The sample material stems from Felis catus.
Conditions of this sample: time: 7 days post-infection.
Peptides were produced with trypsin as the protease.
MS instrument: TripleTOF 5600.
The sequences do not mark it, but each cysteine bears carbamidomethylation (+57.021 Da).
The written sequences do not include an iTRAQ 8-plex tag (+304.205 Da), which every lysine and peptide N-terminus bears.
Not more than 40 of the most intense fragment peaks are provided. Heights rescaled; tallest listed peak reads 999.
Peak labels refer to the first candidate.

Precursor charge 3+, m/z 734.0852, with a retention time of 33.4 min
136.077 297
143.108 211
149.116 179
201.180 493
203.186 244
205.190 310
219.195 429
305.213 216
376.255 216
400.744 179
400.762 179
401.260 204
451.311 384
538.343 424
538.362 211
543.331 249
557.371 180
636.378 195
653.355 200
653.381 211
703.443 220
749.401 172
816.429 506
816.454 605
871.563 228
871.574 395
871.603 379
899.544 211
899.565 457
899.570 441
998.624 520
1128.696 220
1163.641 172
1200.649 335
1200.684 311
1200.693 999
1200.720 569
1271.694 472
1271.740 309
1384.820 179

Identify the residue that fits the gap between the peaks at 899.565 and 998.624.
The two peaks differ by 99.059; this matches valine (V), residue mass 99.068.

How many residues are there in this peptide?
14 amino acid residues.

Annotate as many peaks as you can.
| m/z | ion |
|---|---|
| 451.311 | y1 +K |
| 538.343 | y2 +S |
| 653.381 | y3 +D |
| 816.429 | y4 +Y |
| 749.401 | y11^2 |
| 703.443 | b3 +RLE |
| 400.744 | b4^2 +P |
| 899.565 | b5 +V |
| 998.624 | b6 +V |
| 543.331 | b7^2 +S |
| 1200.693 | b8 +D |
| 1271.740 | b9 +A |
| 636.378 | b9^2 |
| 1384.820 | b10 +I |
| 557.371 | b2-NH3 |
| 871.563 | a5 |
| 136.077 | Y immonium |
| 305.213 | tag ion |

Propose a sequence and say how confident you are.
  RLEPVVSDAIYDSK (very strong)

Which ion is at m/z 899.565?
The peak at m/z 899.565 comes from b5, that is, the first 5 residues (RLEPV), charge 1+.